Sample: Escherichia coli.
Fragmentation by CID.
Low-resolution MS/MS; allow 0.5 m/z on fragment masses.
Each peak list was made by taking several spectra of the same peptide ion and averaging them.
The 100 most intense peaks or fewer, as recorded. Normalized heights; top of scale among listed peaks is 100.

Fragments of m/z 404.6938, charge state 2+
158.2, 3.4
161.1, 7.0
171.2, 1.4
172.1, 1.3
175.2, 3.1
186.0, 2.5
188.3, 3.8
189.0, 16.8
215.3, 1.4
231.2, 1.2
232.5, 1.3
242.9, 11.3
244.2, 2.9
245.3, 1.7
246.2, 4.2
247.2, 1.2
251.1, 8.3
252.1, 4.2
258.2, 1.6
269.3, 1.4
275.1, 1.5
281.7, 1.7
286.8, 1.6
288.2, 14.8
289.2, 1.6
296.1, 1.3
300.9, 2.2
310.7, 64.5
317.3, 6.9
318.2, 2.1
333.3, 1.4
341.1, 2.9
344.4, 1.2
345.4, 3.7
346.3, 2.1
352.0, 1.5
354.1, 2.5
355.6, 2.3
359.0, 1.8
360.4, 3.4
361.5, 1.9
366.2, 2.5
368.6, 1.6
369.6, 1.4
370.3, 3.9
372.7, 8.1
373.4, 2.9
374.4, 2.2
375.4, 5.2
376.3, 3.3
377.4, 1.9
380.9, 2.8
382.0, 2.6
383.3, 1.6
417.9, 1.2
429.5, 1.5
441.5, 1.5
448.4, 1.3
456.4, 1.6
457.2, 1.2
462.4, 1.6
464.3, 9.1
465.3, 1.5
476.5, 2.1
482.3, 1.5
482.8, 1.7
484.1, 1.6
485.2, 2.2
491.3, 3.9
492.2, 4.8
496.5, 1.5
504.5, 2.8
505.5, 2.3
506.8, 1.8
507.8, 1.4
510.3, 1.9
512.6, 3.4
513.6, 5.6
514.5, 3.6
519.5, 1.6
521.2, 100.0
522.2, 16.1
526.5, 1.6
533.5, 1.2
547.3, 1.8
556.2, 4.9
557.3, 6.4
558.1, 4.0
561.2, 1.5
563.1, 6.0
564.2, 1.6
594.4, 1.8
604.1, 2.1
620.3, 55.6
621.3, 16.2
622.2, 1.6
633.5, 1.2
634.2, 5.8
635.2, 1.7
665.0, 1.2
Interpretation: GMVGM(+15.99)AAR
Confidence: secure
Competing matches: none found
Matched intensity: 61%
Taxon: Escherichia coli
Stretches of unproven order: G1-M2
Marked peaks:
175.2  y1+
246.2  y2+
464.3  y4+
521.2  y5+
620.3  y6+
310.7  y6++
189.0  b2+
288.2  b3+
492.2  b5+
563.1  b6+
634.2  b7+
161.1  a2+
465.3  y4+ 13C
522.2  y5+ 13C
564.2  b6+ 13C
621.3  y6+ 13C
635.2  b7+ 13C